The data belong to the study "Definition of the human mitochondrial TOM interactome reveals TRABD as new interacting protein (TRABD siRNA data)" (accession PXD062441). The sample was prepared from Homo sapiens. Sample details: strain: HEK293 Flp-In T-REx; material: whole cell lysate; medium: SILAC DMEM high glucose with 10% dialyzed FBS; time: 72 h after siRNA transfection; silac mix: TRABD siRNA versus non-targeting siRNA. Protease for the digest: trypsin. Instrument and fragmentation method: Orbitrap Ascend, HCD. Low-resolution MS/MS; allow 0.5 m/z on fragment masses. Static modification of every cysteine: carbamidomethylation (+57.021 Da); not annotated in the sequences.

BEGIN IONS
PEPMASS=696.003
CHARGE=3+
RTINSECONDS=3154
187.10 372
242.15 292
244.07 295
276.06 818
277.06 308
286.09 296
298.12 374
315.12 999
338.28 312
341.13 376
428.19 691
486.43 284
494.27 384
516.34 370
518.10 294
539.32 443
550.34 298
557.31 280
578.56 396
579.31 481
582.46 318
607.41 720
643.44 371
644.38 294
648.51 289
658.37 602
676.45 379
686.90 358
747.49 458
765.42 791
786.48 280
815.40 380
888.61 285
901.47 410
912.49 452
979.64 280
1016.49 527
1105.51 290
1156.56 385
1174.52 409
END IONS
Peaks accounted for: y2 315.12, y3 428.19, y4 557.31, y5 658.37, y6 786.48, y7 901.47, y8 1016.49, y10 1174.52, b4 494.27, b5 607.41, b8 912.49, y9-H2O²⁺ 550.34, b7 or b14²⁺ 765.42
Sequences that fit:
- K(+8.01)EDLISAFGTDDQTEICK(+8.01)	99%
Modified residues: a heavy SILAC label on K1 and a heavy SILAC label on K18
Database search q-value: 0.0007
Source protein: Ribosome maturation protein SBDS (SBDS, Q9Y3A5)
Location: 68-85
Organism: Homo sapiens